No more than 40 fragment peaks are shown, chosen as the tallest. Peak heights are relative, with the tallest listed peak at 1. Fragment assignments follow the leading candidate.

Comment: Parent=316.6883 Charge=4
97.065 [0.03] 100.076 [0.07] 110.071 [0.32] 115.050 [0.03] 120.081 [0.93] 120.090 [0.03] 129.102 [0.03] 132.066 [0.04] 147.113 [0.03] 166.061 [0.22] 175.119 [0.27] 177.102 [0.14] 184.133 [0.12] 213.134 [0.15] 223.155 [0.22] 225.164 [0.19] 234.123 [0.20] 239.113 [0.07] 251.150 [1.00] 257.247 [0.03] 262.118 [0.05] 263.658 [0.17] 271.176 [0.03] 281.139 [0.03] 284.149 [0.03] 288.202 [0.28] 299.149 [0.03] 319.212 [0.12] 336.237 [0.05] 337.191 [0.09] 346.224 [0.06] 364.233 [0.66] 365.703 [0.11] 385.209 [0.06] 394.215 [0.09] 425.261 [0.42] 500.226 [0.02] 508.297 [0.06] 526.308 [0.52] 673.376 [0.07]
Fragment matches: 110.071 [imm H]; 115.050 [internal-GG]; 120.081 [imm F]; 175.119 [y_1]; 213.134 [y_3^2]; 223.155 [a_2]; 239.113 [internal-TH]; 251.150 [b_2]; 262.118 [internal-GGF]; 263.658 [y_4^2]; 271.176 [y_2-NH3]; 288.202 [y_2]; 336.237 [a_3]; 337.191 [y_5^2]; 346.224 [b_3-H2O]; 364.233 [b_3]; 365.703 [y_6^2]; 385.209 [y_7-H2O^2]; 394.215 [y_7^2]; 425.261 [y_3]; 508.297 [y_4-H2O]; 526.308 [y_4]; 673.376 [y_5]
Ranked matches:
  IHILGGFTHIR: 99%
Modifications: none
Monoisotopic mass: 1262.7248 Da
Precursor error: -0.5 ppm
Share of listed intensity explained: 81%
Bond coverage: 9 of 10
From protein: Pre-rRNA-processing protein PNO1 (PNO1, Q99216)
Residues: 231-241
Species: Saccharomyces cerevisiae

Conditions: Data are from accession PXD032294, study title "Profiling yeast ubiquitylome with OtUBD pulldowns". This sample is of Saccharomyces cerevisiae origin. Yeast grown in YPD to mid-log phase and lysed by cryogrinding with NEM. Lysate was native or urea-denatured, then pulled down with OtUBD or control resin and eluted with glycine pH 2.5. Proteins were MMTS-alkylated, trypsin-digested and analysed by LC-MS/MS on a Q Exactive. Digestion: trypsin. Recorded on Q Exactive.